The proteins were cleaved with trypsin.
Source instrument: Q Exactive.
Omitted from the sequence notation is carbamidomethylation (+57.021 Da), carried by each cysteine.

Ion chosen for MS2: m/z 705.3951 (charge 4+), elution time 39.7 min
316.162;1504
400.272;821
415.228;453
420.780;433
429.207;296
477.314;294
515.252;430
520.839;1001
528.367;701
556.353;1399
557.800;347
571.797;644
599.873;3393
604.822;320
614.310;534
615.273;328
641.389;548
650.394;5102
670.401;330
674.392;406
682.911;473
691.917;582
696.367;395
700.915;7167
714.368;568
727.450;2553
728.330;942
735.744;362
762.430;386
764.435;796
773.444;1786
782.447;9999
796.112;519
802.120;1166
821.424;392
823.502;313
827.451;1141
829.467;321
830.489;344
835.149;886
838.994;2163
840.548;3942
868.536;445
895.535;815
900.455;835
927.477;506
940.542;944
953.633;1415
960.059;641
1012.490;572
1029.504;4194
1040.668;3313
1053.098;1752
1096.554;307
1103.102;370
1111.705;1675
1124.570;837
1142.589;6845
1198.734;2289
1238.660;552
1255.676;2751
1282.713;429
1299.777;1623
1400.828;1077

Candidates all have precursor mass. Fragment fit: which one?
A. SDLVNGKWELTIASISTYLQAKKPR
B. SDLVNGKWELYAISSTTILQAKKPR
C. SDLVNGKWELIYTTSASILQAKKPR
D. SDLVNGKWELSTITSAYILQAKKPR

C, sequence SDLVNGKWELIYTTSASILQAKKPR.

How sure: 0.99
Annotated peaks: 400.272: y3, 415.228: b4, 420.780: y7^2, 477.314: y8^2, 515.252: b9^2, 520.839: y9^2, 528.367: y4, 556.353: y10^2, 571.797: b10^2, 599.873: y11^2, 641.389: y12-H2O^2, 650.394: y12^2, 691.917: y13-H2O^2, 696.367: b7-H2O, 700.915: y13^2, 714.368: b7, 727.450: y6, 773.444: y14-H2O^2, 782.447: y14^2, 802.120: y21^3, 823.502: y7-NH3, 830.489: y15-NH3^2, 835.149: y22^3, 838.994: y15^2, 840.548: y7, 895.535: y16^2, 900.455: b8, 953.633: y8, 960.059: y17^2, 1012.490: b9-NH3, 1029.504: b9, 1040.668: y9, 1053.098: y18^2, 1111.705: y10, 1124.570: b10-H2O, 1142.589: b10, 1198.734: y11, 1238.660: b11-NH3, 1255.676: b11, 1299.777: y12, 1400.828: y13